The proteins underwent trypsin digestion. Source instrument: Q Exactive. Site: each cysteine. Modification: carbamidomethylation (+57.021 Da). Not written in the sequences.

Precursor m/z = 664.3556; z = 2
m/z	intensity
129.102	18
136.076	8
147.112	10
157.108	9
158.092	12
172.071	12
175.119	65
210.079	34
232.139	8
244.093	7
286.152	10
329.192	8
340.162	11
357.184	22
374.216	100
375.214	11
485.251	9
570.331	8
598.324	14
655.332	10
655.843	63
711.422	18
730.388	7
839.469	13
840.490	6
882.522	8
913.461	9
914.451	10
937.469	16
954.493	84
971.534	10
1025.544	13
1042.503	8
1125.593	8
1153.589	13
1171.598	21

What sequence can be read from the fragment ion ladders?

Precursor m/z 664.3556, charge 2+, neutral mass 1326.697 Da.

y ladder from the C-terminus, baseline water + proton = 19.018:
y1 175.119: +156.101 = R
y3 374.216: +199.097 = a gap (could be A + Q, in either order)
y? 730.388: +356.172 = an open gap
y? 971.534: +241.146 = a gap (could be L/I + Q, in either order)
y? 1171.598: +200.064 = a gap (could be A + E, in either order)
Gap from the last y ion to MH+: 156.11 = R

b ions: N-terminus first, starting mass one proton (1.007):
b? 357.184: +356.177 = an open gap
b? 485.251: +128.067 = Q
b? 598.324: +113.073 = L/I
b? 711.422: +113.098 = L/I
b? 839.469: +128.047 = Q
b? 954.493: +115.024 = D
b? 1025.544: +71.051 = A
b? 1153.589: +128.045 = Q
The gap from the last b ion to the whole peptide (MH+, less water) is 156.10, which corresponds to R

Together the steps give R<gap 200.064>QLLQDAQR, with each open stretch written as its mass. L = Leu or Ile.

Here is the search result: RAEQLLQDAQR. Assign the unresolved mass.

AE weighs 200.080, for the gap of 200.064.
The peptide's calculated mass is 1326.700 Da.

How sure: very strong
Identified fragments: y3 at 374.216, b8 at 954.493, y1 at 175.119, parent-NH3^2 at 655.843, b3 at 357.184, y10 at 1171.598, b6 at 711.422, b8-NH3 at 937.469, b5 at 598.324, b7 at 839.469, b9 at 1025.544, b10 at 1153.589, y1-NH3 at 158.092, b3-NH3 at 340.162, y2-NH3 at 286.152, y8 at 971.534, y1-H2O at 157.108, b4 at 485.251, a3 at 329.192, int QD at 244.093, y6 at 730.388